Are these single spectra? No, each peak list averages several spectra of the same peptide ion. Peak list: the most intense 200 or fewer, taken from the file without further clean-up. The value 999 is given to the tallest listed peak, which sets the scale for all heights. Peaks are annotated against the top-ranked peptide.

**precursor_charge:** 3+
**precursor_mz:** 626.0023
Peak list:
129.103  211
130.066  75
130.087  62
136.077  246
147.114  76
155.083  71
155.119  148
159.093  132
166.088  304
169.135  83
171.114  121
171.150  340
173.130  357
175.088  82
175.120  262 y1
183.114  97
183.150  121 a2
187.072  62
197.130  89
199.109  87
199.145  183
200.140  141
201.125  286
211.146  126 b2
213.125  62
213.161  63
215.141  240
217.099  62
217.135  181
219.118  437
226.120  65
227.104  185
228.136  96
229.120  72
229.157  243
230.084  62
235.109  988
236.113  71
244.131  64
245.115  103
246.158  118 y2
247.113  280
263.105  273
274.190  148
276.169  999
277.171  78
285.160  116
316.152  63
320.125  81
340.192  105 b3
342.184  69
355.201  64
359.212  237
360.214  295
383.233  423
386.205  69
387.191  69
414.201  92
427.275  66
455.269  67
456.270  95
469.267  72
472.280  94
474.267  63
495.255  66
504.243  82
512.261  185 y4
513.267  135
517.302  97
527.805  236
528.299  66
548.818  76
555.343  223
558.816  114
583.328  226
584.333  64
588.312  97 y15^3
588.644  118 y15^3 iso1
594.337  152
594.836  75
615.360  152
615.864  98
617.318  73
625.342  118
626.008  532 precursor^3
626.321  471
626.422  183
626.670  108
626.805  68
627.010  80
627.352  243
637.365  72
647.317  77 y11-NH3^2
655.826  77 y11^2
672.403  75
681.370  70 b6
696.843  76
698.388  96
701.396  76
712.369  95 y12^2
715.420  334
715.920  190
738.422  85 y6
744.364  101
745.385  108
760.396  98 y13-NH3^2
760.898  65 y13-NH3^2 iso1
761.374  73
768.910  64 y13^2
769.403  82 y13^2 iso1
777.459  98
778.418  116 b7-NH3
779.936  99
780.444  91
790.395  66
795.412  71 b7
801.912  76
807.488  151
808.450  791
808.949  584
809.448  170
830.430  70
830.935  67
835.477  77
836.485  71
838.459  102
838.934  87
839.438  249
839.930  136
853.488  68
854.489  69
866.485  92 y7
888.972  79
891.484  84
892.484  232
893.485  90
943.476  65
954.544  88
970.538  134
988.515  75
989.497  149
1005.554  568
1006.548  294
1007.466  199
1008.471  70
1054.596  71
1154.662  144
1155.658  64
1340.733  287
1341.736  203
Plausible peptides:
1. LPELLDNSQQLIHEAR - strong
Modifications: none | Formula: C81H134N24O27 | Calculated mass: 1874.9850 Da | Explained intensity: 11% | Protein match: DNA-binding and peroxide stress resistance protein YaaA (yaaA, P0A8I3) | Location: 24-39 | Taxon: Escherichia coli

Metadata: Sample: Escherichia coli. Precursors were fragmented using HCD.